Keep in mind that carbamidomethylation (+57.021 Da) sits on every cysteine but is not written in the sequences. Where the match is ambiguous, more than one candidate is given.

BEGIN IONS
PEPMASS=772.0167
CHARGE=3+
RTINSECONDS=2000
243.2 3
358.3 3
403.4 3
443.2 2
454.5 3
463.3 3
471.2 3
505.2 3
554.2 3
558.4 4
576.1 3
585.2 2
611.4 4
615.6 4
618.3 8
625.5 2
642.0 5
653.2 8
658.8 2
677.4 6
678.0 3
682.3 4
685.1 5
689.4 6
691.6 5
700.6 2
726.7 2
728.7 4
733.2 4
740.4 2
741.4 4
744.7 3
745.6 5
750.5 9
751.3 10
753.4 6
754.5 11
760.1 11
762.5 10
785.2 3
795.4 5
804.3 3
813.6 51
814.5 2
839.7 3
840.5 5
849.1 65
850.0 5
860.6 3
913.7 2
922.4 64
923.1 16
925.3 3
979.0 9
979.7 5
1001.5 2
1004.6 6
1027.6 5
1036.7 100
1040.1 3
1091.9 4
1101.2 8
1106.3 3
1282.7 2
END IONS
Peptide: IEDLM[Oxidation]AGSQALQ[Deamidated]DQADAHGGNR
ID confidence: 0.90
Other possibilities: none
Elemental formula: C92H148N30O38S; Explained intensity: 66%; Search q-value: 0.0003; Stretches of unproven order: G7-S8, Q12-D13, Q14-D16, A17-H18, G19-R22
Ion assignments:
- 243.2: b2
- 358.3: b3
- 403.4: y4
- 471.2: b4
- 585.2: y11(2+)
- 611.4: y6
- 618.3: b5
- 642.0: y12(2+)
- 653.2: y19(3+)
- 677.4: y13(2+)
- 689.4: b6
- 741.4: y14(2+)
- 750.5: b14-H2O(2+)
- 813.6: y16(2+)
- 849.1: y17(2+)
- 922.4: y18(2+)
- 925.3: y9
- 979.0: y19(2+)
- 1036.7: y20(2+)
- 1101.2: y21(2+)
- 1282.7: y12

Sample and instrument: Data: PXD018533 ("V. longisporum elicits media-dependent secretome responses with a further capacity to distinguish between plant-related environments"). Sample origin: Verticillium longisporum. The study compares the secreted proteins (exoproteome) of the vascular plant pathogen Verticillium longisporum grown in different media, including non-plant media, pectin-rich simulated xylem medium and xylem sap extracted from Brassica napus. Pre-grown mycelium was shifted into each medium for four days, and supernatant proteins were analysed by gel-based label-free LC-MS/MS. Conditions of this sample: strain: Vl43; material: culture supernatant (exoproteome); medium: simulated xylem medium; time: 4 days in test medium after 4 days pre-culture. Proteolytic enzyme: trypsin. MS2 spectra: CID, acquired on LTQ Orbitrap Velos. Expect fragment mass errors of up to 0.5 m/z.